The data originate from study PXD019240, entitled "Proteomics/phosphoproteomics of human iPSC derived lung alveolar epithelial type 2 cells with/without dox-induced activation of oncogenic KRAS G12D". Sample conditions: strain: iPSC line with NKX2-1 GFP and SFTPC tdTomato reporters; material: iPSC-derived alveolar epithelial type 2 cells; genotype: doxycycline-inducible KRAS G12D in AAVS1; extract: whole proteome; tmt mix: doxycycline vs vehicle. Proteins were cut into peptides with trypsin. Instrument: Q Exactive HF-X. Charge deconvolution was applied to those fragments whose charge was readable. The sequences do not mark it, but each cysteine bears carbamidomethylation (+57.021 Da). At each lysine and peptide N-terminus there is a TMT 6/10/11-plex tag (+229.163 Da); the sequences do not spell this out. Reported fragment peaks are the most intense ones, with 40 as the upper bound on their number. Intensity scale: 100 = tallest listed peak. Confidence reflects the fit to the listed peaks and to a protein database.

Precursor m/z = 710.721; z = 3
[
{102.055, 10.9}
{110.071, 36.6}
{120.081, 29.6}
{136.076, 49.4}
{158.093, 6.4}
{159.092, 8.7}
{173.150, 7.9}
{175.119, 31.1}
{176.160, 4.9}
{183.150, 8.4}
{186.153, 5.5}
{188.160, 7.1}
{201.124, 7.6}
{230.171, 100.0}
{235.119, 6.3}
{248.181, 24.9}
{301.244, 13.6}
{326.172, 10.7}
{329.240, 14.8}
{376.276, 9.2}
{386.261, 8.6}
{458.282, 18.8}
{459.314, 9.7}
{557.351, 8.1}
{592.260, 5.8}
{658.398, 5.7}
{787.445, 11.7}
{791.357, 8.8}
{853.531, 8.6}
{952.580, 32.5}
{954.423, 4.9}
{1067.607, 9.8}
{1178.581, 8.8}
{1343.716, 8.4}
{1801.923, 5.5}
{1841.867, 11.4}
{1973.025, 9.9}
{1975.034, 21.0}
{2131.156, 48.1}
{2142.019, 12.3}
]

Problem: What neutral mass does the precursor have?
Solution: Neutral mass: 2129.141 Da; formula: (m/z − 1.00728) × 3.

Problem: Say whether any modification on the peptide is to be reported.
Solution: Modifications to report: none.

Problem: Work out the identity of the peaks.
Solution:
y1 +R	175.119
y6	952.580
y7 +D	1067.607
y9 +FE	1343.716
y13	1801.923
b1 +V	329.240
b2 +E	458.282
b3 +V	557.351
b4 +T	658.398
b5 +E	787.445
b8 +FED	1178.581
y1-17	158.093
a1	301.244
E immonium	102.055
F immonium	120.081
Y immonium	136.076
whole tag	230.171

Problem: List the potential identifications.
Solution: VEVTEFEDIKSGYR
Posterior probability: 99%

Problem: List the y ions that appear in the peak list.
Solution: y1, y6, y7, y9 and y13.

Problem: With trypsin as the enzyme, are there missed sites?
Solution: 1 found, after K10.

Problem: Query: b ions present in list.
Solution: b1, b2, b3, b4, b5 and b8.

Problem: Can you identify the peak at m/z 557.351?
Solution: The peak at m/z 557.351 comes from b3, that is, the first 3 residues (VEV), charge 1+.